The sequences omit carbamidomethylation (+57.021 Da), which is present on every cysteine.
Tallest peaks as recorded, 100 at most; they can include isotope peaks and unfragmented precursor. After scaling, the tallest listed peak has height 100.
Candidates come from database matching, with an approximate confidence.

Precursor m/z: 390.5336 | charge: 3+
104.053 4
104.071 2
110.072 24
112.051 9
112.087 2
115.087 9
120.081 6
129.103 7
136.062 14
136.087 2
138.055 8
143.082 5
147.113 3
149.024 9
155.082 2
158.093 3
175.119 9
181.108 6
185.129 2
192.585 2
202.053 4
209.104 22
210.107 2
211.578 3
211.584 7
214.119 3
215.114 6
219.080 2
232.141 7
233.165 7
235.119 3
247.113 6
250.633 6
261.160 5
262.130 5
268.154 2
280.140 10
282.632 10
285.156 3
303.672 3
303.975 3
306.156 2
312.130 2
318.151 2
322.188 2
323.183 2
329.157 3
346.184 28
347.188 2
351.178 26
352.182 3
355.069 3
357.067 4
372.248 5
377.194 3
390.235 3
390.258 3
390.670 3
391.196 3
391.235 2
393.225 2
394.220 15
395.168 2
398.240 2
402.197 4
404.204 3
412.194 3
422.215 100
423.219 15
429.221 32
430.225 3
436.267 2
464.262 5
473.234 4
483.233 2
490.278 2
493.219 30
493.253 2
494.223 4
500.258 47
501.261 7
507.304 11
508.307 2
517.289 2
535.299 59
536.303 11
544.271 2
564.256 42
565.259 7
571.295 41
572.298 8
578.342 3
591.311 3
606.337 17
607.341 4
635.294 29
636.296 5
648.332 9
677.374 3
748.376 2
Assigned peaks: y1+ +R 175.119 | y2+ +G 232.141 | y3+ +N 346.184 | y4+ +M[+15.9949] 493.219 | y4++ 247.113 | y5+ +A 564.256 | y5++ 282.632 | y6+ +A 635.294 | y6++ 318.151 | y7+ +L 748.376 | b2+ +HA 209.104 | b3+ +A 280.140 | b4+ +A 351.178 | b5+ +A 422.215 | b6+ +L 535.299 | b6++ 268.154 | b7+ +A 606.337 | b7++ 303.672 | b8+ +A 677.374 | y1-NH3+ 158.093 | y2-NH3+ 215.114 | y3-NH3+ 329.157 | y4-CH4SO+ 429.221 | y5-CH4SO+ 500.258 | y5-CH4SO++ 250.633 | y6-CH4SO+ 571.295 | b3-H2O+ 262.130 | b5-H2O+ 404.204 | b6-H2O+ 517.289 | a2+ 181.108 | a4+ 323.183 | a5+ 394.220 | a6+ 507.304 | a7+ 578.342 | internal AA-CO 115.087 | internal AA 143.082 | internal AL 185.129 | internal AAA 214.119 | internal AM[+15.9949] 219.080 | internal AAAA 285.156 | M immonium 104.053 | H immonium 110.072 | R-NH3 immonium 112.087 | b2+ M+1 210.107 | y3+ M+1 347.188 | b4+ M+1 352.182 | b5+ M+1 423.219 | y4-CH4SO+ M+1 430.225 | y4+ M+1 494.223 | y5-CH4SO+ M+1 501.261 | a6+ M+1 508.307 | b6+ M+1 536.303 | y5+ M+1 565.259 | y6-CH4SO+ M+1 572.298 | b7+ M+1 607.341 | y6+ M+1 636.296
Assignment: HAAAALAAM[+15.9949]NGR (confident)
Modified residues: oxidation on M9
Formula: C47H80N18O15S
Theoretical neutral mass: 1168.5771 Da
Share of listed intensity explained: 80%
Cleavages seen: 10 of 11
Protein: Cytotoxic granule associated RNA binding protein TIA1 (Tia1, P52912)
Location: 58-69
Neutral mass: 1168.579 Da
Order not shown by the fragments: H1-A2

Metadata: The specimen is from Mus musculus. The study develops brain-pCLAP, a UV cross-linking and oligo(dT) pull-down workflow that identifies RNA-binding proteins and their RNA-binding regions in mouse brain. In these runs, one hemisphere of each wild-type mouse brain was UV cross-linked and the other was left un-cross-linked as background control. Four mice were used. Conditions of this sample: material: brain hemisphere dissociated cells; genotype: wild type (R6/2 littermate); treatment: UV cross-linked (254 nm); extract: oligo(dT) pull-down of RNA-bound peptides; method: Q Exactive HF, C18 nanoLC, DDA. Digestion enzyme: trypsin. Fragment ions were generated by HCD.